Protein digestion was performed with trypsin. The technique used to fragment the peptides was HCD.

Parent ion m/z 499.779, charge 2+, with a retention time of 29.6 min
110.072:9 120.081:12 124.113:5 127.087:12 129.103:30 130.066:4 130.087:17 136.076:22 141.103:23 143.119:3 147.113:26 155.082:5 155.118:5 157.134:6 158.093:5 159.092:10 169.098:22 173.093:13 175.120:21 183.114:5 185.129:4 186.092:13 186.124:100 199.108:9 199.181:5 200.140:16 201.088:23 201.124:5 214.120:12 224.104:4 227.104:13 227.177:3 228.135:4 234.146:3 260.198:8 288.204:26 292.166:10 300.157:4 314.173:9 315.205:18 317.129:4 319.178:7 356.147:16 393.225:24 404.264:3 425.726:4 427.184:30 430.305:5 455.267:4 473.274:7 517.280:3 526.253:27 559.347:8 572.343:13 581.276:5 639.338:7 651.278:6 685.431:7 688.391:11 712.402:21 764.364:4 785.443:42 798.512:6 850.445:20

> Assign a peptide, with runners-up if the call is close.
NVPEEAVIK, 0.99

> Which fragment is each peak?
y1-H2O = 129.103, y1-NH3 = 130.087, y1 = 147.113, a2 = 186.124, b2 = 214.120, y2 = 260.198, internal-EAV = 300.157, internal-PEE = 356.147, y7++ = 393.225, internal-PEEA = 427.184, y4 = 430.305, internal-PEEAV = 526.253, y5 = 559.347, internal-PEEAVI = 639.338, y6 = 688.391, y7 = 785.443

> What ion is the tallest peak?
It is a2 at m/z 186.124: the first 2 residues (NV), charge 1+, minus CO.